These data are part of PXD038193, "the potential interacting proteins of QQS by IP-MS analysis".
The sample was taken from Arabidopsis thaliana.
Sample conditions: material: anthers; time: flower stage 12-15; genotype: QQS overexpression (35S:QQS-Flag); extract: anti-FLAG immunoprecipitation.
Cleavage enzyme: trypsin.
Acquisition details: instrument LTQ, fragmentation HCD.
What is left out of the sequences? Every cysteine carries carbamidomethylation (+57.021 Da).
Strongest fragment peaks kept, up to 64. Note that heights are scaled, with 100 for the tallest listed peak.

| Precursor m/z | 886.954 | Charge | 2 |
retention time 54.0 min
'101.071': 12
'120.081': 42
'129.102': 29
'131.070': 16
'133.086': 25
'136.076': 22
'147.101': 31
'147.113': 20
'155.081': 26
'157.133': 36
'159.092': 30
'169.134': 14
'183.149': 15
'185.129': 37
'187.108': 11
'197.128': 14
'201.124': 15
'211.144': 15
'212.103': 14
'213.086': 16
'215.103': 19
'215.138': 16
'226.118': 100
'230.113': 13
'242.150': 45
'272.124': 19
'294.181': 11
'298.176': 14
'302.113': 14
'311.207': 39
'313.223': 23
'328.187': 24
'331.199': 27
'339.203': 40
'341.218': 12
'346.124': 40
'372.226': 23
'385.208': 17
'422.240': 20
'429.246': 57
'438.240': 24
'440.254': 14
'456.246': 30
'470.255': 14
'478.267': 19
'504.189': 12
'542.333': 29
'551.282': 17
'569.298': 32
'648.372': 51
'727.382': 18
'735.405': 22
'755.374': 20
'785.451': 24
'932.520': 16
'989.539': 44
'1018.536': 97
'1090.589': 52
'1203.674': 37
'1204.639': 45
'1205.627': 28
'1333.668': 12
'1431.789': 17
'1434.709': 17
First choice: PGALTEWPWSPLGSFK
Conf.: 0.99
Also possible: none in contention
Modifications: none; Molecular formula: C86H121N19O22; Explained intensity: 43%; Backbone bonds with an ion: 11 of 15; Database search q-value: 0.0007; Neutral mass: 1771.893 Da; Order not shown by the fragments: P1-G2, P8-W9, P11-L12, G13-S14
Marked peaks: 120.081 F immonium, 129.102 y1-H2O, 147.113 y1, 155.081 b2, 159.092 W immonium, 226.118 b3, 242.150 internal GAL, 294.181 y2, 298.176 internal SPL, 311.207 a4, 339.203 b4, 422.240 b5-H2O, 438.240 y4, 440.254 b5, 551.282 b6-H2O, 569.298 b6, 648.372 y6, 727.382 a7, 735.405 y7, 755.374 b7, 1018.536 y9, 1333.668 y11, 1434.709 y12